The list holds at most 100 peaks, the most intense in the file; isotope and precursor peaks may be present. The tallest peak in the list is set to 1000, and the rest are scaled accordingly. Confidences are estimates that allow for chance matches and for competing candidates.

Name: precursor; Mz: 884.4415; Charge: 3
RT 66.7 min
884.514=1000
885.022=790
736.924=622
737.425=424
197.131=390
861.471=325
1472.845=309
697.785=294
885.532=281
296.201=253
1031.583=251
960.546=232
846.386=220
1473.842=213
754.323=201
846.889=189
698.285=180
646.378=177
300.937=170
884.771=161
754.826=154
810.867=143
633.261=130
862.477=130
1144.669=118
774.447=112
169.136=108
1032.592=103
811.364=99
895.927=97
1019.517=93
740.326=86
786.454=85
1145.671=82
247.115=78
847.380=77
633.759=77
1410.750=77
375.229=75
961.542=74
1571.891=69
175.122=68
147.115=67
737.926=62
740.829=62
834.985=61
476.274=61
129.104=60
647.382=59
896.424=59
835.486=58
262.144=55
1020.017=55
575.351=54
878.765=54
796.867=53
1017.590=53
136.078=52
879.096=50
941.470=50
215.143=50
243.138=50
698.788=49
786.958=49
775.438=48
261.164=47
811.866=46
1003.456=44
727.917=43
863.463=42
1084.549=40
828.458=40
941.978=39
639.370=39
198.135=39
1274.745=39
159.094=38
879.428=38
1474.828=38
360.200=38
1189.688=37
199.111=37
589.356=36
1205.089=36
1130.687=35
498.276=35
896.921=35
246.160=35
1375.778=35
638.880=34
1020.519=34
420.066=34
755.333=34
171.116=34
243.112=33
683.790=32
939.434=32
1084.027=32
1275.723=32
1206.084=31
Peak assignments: y1 = 175.122; a2 = 215.143; b2 = 243.138; y2 = 246.160; y4 = 476.274; y5 = 589.356; y6 = 646.378; y6 M+1 = 647.382; y7 = 774.447; y8 = 861.471; y8 M+1 = 862.477; parent-NH3 3+ = 878.765; parent-NH3 3+ M+1 = 879.096; parent-NH3 3+ M+2 = 879.428; y17 2+ = 941.470; y17 2+ M+1 = 941.978; y9 = 960.546; y9 M+1 = 961.542; y19 2+ = 1019.517; y19 2+ M+1 = 1020.017; y19 2+ M+2 = 1020.519; y10 = 1031.583; y10 M+1 = 1032.592; y20 2+ = 1084.027; y11 = 1144.669; y11 M+1 = 1145.671; y22 2+ = 1205.089
Putative peptide: IENQEGVDNIDEILAVSQGLMVAR, carrying a calcium ion in place of two protons (+37.947 Da) at an undetermined site (probable, 90%)

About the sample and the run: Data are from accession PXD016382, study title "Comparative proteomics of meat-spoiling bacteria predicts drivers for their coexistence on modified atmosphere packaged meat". Cells lysed in 8 M urea by bead beating, reduced (DTT), alkylated (chloroacetamide), trypsin digested, desalted; nanoLC C18 50 min gradient on Q Exactive HF-X, DDA, HCD, positive mode, label-free quantification. The protein sample was treated with trypsin for digestion. Setup: Q Exactive HF-X, HCD.